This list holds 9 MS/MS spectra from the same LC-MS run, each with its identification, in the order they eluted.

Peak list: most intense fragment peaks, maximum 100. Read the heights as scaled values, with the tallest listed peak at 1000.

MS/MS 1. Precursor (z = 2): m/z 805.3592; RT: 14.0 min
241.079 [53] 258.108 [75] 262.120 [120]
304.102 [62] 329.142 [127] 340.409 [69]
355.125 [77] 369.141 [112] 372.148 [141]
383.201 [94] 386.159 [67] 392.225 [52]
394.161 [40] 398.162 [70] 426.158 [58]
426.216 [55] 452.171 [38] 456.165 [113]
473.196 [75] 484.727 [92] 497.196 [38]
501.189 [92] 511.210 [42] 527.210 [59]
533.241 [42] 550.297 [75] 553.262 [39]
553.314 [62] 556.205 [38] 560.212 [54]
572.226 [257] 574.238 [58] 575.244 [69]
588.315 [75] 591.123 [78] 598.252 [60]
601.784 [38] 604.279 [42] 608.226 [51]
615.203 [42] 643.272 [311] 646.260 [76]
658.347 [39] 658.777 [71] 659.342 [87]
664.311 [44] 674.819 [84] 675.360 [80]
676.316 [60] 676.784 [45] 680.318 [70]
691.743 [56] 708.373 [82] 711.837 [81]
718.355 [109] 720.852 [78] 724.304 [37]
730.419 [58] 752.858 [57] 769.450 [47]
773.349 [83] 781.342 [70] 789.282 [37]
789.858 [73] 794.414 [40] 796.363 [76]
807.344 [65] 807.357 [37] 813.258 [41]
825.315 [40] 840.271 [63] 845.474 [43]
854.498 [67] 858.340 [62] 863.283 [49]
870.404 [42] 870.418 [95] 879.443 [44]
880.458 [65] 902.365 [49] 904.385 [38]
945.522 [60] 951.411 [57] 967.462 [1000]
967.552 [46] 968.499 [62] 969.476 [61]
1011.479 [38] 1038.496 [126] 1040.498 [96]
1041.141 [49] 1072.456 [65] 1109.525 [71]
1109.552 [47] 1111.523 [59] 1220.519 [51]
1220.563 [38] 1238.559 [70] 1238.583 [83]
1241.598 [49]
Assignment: DQQEAAPPGSVDHMK
Estimated confidence: very likely
Modifications: none; Calculated monoisotopic mass: 1608.7202 Da; Protein match: Cingulin (CGN, Q9P2M7); Protein's organism: Homo sapiens
Fragment matches:
- 967.46: y9
- 643.27: b6
- 572.23: b5
- 372.15: b3
- 329.14: int(QEA)
- 1038.50: y10
- 870.42: y8
- 501.19: b4
- 674.82: y13-H2O++
- 1238.58: y12
- 773.35: y7
- 355.13: b3-NH3
- 796.36: precursor-H2O++
- 473.20: a4
- 1109.55: y11
- 553.26: int(PPGSVD)
- 1220.56: y12-H2O

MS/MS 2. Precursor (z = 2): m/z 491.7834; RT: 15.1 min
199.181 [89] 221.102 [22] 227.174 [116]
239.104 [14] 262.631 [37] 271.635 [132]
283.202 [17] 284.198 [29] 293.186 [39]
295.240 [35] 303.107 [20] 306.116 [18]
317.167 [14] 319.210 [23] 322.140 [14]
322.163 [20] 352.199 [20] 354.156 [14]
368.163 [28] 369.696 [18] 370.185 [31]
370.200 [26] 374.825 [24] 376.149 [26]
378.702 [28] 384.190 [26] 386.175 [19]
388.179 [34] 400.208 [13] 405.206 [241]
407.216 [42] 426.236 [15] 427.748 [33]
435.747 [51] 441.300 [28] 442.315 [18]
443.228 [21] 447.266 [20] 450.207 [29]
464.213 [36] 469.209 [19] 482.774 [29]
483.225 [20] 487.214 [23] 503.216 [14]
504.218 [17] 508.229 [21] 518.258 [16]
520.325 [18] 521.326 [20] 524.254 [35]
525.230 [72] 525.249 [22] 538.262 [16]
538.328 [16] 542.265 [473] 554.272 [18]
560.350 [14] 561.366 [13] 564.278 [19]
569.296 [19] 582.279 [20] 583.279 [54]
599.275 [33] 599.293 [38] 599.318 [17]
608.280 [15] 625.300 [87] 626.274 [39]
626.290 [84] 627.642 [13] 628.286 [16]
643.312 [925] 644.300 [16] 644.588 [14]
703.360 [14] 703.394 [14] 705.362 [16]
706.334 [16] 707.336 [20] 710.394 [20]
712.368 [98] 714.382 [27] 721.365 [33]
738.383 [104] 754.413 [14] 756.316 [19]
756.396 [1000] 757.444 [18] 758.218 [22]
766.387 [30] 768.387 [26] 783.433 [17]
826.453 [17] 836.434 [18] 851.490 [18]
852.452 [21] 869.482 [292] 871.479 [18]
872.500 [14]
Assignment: LLLTHTER
Estimated confidence: near certain
Modifications: none; Calculated monoisotopic mass: 981.5607 Da; Protein match: Cell surface A33 antigen (GPA33, Q99795); Protein's organism: Homo sapiens
Fragment matches:
- 756.40: y6
- 643.31: y5
- 542.27: y4
- 869.48: y7
- 405.21: y3
- 271.64: y4++
- 227.17: b2
- 738.38: y6-H2O
- 199.18: a2
- 625.30: y5-H2O
- 626.29: y5-NH3
- 262.63: y4-H2O++
- 524.25: y4-H2O
- 388.18: y3-NH3
- 370.19: y6-NH3++
- 482.77: precursor-H2O++
- 441.30: b4
- 378.70: y6++
- 852.45: y7-NH3
- 322.16: y5++
- 369.70: y6-H2O++
- 426.24: y7-H2O++
- 560.35: b5-H2O

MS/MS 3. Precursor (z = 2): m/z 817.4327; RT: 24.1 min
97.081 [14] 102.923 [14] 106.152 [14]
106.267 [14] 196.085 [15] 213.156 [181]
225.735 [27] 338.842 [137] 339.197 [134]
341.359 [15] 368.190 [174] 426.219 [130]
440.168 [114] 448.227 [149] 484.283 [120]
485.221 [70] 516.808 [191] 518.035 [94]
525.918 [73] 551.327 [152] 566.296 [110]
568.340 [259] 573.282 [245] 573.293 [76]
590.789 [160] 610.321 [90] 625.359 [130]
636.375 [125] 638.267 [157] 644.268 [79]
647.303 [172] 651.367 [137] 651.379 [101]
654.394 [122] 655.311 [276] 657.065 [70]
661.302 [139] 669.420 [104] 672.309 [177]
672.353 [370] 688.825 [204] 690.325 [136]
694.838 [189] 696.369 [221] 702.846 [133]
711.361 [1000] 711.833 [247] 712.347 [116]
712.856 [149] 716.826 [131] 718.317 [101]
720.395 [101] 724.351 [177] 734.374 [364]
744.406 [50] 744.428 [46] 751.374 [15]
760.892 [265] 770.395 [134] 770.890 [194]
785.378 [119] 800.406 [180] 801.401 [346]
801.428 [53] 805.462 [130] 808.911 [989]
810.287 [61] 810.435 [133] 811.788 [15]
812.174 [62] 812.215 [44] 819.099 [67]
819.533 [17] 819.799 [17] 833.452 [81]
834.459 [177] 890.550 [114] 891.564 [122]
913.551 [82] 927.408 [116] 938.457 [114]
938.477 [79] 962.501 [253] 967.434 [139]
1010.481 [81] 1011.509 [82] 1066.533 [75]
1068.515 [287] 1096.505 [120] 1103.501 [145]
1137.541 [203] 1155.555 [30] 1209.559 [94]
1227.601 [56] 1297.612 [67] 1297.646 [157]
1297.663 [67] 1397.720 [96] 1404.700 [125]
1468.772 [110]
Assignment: IVLQNGAHEVFNHR
Estimated confidence: near certain
Modifications: none; Calculated monoisotopic mass: 1632.8485 Da; Protein match: Quinone oxidoreductase (CRYZ, Q08257); Protein's organism: Homo sapiens
Fragment matches:
- 711.36: y12++
- 808.91: precursor-NH3++
- 672.35: y5
- 801.40: y6
- 760.89: y13++
- 568.34: b5
- 962.50: b9
- 213.16: b2
- 590.79: y10++
- 551.33: b5-NH3
- 702.85: y12-NH3++
- 426.22: y3
- 625.36: b6
- 805.46: a8
- 1404.70: y12-NH3
- 938.46: y7
- 833.45: b8
- 573.29: y4
- 1066.53: y9

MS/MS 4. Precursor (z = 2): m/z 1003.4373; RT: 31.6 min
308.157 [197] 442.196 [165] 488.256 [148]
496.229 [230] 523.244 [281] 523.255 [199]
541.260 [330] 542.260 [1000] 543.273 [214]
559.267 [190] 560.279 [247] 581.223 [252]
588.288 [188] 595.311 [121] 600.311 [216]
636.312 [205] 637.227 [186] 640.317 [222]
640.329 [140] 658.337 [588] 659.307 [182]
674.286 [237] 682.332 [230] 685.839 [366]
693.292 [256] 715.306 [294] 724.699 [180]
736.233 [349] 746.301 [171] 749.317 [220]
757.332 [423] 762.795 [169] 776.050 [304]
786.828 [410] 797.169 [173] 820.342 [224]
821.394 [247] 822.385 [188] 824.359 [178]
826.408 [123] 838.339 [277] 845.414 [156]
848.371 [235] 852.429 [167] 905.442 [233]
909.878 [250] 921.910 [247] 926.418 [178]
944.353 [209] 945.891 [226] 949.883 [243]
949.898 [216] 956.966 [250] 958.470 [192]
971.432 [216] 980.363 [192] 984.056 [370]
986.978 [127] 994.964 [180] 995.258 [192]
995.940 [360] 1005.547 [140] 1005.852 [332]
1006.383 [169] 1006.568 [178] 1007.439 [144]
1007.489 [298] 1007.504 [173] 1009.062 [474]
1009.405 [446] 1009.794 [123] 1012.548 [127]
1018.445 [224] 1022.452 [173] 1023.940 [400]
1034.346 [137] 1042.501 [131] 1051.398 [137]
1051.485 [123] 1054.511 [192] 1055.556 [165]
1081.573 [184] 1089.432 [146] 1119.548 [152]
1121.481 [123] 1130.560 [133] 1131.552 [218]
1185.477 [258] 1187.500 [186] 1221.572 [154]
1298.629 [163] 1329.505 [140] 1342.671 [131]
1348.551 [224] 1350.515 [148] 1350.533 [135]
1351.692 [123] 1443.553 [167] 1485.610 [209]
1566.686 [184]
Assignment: VGSESVVYTGDYNM(ox)TPDR
Estimated confidence: very likely
Modifications: oxidation on M14; Calculated monoisotopic mass: 2004.8735 Da; Protein match: Integrator complex subunit 11 (INTS11, Q5TA45); Protein's organism: Homo sapiens
Fragment matches:
- 658.34: b7
- 1009.41: y8-H2O
- 541.26: b6-H2O
- 715.31: y12-H2O++
- 1185.48: y10
- 821.39: b8
- 1348.55: y11
- 749.32: y6
- 559.27: b6
- 442.20: b5-H2O
- 488.26: y4
- 640.33: b7-H2O
- 1121.48: y10-CH4SO

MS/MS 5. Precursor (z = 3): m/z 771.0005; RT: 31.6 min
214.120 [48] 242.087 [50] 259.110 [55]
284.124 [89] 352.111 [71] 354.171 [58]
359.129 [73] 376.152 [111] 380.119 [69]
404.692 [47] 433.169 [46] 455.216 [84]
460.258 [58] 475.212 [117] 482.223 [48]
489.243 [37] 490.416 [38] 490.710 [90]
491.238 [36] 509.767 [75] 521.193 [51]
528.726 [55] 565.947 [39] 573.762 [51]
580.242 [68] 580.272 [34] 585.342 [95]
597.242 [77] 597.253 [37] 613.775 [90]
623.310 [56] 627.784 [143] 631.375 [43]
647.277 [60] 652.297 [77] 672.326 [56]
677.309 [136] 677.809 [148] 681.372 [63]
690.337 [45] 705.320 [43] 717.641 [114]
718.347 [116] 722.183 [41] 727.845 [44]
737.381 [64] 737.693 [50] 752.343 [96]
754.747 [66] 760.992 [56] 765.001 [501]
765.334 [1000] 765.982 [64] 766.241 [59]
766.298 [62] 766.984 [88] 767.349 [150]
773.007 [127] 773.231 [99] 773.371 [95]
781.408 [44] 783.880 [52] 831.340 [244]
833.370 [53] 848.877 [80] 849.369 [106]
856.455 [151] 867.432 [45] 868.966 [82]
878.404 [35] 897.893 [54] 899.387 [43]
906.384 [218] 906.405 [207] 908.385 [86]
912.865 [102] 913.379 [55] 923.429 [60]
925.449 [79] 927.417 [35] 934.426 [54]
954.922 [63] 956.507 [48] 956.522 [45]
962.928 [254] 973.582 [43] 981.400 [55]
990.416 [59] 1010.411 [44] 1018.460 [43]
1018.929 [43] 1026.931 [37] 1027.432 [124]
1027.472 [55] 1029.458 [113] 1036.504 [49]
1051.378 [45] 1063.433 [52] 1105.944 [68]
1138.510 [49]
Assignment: QEEIDYRPDGGAGDADFHYR
Estimated confidence: very likely
Modifications: none; Calculated monoisotopic mass: 2309.9938 Da; Protein match: Chloride channel CLIC-like protein 1 (CLCC1, Q96S66); Protein's organism: Homo sapiens
Fragment matches:
- 765.33: precursor-NH3+++
- 765.00: precursor-H2O+++
- 962.93: y17++
- 906.38: y16++
- 767.35: y14++
- 490.71: y8++
- 848.88: y15++
- 1027.47: y18++
- 934.43: b7
- 897.89: y16-NH3++
- 573.76: b9++
- 482.22: b4-H2O
- 404.69: y6++
- 1018.46: y18-H2O++
- 1018.93: y18-NH3++
- 597.25: b5-H2O

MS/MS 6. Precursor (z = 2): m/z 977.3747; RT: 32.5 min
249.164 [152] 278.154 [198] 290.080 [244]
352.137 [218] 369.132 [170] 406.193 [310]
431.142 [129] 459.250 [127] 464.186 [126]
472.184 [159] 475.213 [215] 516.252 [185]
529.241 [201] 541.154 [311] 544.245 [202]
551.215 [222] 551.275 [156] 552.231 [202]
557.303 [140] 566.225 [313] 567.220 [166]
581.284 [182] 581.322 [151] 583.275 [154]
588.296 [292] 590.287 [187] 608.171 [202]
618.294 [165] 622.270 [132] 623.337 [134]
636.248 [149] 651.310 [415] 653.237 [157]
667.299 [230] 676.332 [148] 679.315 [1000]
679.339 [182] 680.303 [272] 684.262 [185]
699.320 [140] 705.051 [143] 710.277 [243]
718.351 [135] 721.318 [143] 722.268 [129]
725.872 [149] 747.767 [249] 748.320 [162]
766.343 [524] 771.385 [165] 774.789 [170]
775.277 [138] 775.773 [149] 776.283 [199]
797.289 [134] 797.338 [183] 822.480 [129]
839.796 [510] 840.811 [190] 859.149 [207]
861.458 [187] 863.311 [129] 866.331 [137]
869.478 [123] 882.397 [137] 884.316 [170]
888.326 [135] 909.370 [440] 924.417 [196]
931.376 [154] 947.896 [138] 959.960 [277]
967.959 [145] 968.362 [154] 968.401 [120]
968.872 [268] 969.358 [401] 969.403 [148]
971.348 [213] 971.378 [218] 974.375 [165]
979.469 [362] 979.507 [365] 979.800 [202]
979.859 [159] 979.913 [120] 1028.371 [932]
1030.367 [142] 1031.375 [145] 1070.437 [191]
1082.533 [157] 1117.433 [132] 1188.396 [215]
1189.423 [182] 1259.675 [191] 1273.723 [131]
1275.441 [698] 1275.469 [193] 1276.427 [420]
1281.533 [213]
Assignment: YLEC(cam)ISC(cam)GSSDMSC(cam)ER
Estimated confidence: near certain
Modifications: carbamidomethylation on C4, carbamidomethylation on C7 and carbamidomethylation on C14; Calculated monoisotopic mass: 1952.7373 Da; Protein match: Urokinase plasminogen activator surface receptor (PLAUR, Q03405); Protein's organism: Homo sapiens
Fragment matches:
- 679.32: b5
- 1028.37: y9
- 1275.44: y11
- 766.34: b6
- 651.31: a5
- 566.23: b4
- 406.19: b3
- 968.87: precursor-NH3++
- 551.22: y4
- 1188.40: y10
- 971.35: y8
- 1070.44: b9
- 774.79: y13++
- 884.32: y7
- 748.32: b6-H2O
- 968.36: precursor-H2O++
- 249.16: a2
- 797.29: y6
- 464.19: y3

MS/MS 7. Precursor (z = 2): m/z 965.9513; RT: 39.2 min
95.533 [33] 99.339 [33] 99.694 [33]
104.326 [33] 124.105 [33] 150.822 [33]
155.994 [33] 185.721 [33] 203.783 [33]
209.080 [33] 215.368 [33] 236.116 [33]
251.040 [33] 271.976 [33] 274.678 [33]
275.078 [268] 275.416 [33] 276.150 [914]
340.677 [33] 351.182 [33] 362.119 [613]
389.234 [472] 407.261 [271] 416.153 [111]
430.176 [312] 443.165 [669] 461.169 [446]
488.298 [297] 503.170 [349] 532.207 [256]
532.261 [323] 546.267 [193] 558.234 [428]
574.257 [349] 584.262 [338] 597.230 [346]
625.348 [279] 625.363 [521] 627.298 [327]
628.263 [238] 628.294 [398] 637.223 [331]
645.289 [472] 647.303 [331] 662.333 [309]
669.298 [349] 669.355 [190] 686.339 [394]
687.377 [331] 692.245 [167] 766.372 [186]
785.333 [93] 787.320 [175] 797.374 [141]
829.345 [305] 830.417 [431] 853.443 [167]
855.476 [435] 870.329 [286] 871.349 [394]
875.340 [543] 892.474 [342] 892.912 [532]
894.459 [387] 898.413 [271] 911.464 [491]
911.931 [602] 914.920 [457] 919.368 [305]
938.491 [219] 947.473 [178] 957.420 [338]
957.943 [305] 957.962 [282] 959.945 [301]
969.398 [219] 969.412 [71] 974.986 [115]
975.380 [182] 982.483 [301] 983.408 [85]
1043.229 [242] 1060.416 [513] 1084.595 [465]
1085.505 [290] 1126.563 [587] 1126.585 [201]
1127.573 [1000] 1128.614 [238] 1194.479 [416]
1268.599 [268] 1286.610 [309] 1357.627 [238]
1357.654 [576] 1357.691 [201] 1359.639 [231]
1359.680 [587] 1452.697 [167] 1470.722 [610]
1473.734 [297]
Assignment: NC(cam)SVLAC(cam)SGEDIHVIEK
Estimated confidence: near certain
Modifications: carbamidomethylation on C2 and carbamidomethylation on C7; Calculated monoisotopic mass: 1929.8924 Da; Protein match: Interferon-induced helicase C domain-containing protein 1 (IFIH1, Q9BYX4); Protein's organism: Homo sapiens
Fragment matches:
- 443.17: b4-H2O
- 362.12: b3
- 1470.72: y13
- 1126.56: y10
- 1357.65: y12
- 875.34: b8-NH3
- 892.91: b16++
- 625.36: y5
- 1060.42: b10-H2O
- 389.23: y3
- 574.26: b5
- 627.30: b6-H2O
- 1286.61: y11
- 275.08: b2
- 1268.60: y11-H2O
- 546.27: a5
- 787.32: b7-H2O
- 1452.70: y13-H2O

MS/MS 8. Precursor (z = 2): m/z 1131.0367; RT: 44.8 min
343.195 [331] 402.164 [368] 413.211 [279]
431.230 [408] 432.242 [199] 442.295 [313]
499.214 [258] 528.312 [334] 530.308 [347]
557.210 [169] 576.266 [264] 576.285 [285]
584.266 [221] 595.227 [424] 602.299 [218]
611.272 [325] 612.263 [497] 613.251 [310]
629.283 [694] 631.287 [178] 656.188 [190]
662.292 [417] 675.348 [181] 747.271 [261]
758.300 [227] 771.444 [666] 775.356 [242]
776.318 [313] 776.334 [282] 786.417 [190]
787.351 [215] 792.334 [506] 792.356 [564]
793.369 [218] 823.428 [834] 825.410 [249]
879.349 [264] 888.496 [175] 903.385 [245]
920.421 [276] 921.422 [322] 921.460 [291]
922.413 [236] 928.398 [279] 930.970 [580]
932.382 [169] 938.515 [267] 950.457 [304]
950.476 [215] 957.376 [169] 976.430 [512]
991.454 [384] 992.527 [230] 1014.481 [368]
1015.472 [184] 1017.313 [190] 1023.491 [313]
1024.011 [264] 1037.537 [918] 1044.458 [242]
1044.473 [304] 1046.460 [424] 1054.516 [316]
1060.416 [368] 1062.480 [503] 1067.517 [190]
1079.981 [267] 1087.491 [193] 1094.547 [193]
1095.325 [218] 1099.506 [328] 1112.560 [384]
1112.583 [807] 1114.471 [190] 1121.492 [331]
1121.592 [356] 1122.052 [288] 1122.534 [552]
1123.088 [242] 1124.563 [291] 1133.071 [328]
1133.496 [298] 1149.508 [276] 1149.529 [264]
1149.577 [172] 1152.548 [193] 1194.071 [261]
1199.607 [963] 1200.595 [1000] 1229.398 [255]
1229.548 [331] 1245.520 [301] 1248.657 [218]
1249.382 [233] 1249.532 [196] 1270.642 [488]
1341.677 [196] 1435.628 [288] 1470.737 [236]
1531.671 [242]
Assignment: TDGQLNYQAASPDEGALVNAAR
Estimated confidence: very likely
Modifications: none; Calculated monoisotopic mass: 2260.0720 Da; Protein match: Phospholipid-transporting ATPase IC (ATP8B1, O43520); Protein's organism: Homo sapiens
Fragment matches:
- 1199.61: y12
- 629.28: b6
- 771.44: y8
- 792.36: b7
- 1122.53: precursor-NH3++
- 1062.48: b10
- 612.26: b6-NH3
- 1270.64: y13
- 431.23: y4
- 991.45: b9
- 1112.56: y11
- 402.16: b4
- 1014.48: y20-NH3++
- 530.31: y5
- 1229.55: b12-NH3
- 611.27: b6-H2O
- 921.42: b8 iso1
- 1044.47: b10-H2O
- 921.46: y18-H2O++
- 1122.05: precursor-H2O++
- 920.42: b8
- 1149.51: b11
- 903.39: b8-NH3
- 1341.68: y14
- 1094.55: y11-H2O

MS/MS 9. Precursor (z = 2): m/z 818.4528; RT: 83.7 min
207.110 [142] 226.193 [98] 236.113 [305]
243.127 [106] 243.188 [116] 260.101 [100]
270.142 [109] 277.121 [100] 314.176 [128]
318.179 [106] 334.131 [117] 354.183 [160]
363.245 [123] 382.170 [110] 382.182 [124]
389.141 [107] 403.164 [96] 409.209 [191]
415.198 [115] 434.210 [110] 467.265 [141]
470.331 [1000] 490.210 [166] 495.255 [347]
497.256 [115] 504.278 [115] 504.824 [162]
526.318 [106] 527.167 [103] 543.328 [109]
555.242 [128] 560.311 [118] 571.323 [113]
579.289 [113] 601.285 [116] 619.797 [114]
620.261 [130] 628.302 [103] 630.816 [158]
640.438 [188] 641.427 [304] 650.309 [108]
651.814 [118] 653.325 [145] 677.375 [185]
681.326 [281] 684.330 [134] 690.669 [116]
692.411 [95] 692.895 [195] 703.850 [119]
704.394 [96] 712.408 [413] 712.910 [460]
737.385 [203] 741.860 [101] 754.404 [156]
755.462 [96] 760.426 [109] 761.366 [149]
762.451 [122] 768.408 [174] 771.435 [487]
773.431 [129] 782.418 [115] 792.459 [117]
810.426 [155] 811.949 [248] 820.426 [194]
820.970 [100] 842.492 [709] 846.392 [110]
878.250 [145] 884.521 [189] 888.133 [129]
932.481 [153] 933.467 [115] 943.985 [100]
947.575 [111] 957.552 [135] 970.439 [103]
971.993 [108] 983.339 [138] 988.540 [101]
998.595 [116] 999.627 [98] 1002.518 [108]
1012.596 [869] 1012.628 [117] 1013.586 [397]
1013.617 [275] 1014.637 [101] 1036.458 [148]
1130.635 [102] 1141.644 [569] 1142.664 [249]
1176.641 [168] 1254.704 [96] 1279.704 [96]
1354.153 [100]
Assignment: SFFIEGISDGIPLLK
Estimated confidence: near certain
Modifications: none; Calculated monoisotopic mass: 1634.8920 Da; Protein match: Neurobeachin-like protein 1 (NBEAL1, Q6ZS30); Protein's organism: Homo sapiens
Fragment matches:
- 470.33: y4
- 1012.60: y10
- 842.49: y8
- 1141.64: y11
- 495.26: b4
- 681.33: b6
- 692.90: y13-NH3++
- 640.44: y6
- 354.18: a3
- 653.33: a6
- 207.11: a2
- 467.27: a4
- 571.32: y11++
- 382.17: b3
- 755.46: y7

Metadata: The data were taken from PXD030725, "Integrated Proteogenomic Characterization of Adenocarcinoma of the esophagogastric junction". The sample under study is from Homo sapiens. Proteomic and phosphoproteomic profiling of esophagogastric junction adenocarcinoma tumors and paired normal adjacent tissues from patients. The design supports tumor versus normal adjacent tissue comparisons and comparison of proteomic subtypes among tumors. Experimental condition: material: esophagogastric junction tissue. Proteins were digested with trypsin. Spectra from autoflex.